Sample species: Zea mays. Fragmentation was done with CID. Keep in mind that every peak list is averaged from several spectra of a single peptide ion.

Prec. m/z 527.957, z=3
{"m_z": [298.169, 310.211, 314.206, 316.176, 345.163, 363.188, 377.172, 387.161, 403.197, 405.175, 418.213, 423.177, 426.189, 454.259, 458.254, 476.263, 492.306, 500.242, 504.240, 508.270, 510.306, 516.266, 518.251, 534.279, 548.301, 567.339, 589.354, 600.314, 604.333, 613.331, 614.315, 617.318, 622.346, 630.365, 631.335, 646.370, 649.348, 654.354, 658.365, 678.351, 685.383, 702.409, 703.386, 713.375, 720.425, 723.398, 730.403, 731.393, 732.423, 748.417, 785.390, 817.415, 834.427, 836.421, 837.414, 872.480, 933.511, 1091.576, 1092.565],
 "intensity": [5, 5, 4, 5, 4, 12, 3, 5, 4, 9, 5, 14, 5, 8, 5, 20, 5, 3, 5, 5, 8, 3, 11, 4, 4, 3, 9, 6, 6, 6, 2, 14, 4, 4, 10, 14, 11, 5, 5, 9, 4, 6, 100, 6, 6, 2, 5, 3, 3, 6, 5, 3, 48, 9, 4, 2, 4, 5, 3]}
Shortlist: {"LITYGTVMGGLLSEK": "99%"}
Mods: none | Calculated monoisotopic mass: 1580.8484 Da | Intensity explained: 62% | Cleavages seen: 10 of 14 | Order taken from the database: T3-Y4, S13-K15
Identified fragments: b3-H2O at 310.211 | internal-LLS at 314.206 | y3-H2O at 345.163 | y3 at 363.188 | internal-TYGT at 423.177 | y4-H2O at 458.254 | y4 at 476.263 | b5 at 548.301 | y5 at 589.354 | b6-H2O at 631.335 | y6 at 646.370 | b6 at 649.348 | y13++ at 678.351 | y7-H2O at 685.383 | y7 at 703.386 | a7 at 720.425 | b7-H2O at 730.403 | b7 at 748.417 | y8-NH3 at 817.415 | y8 at 834.427 | y9 at 933.511 | y11 at 1091.576 | y11 iso1 at 1092.565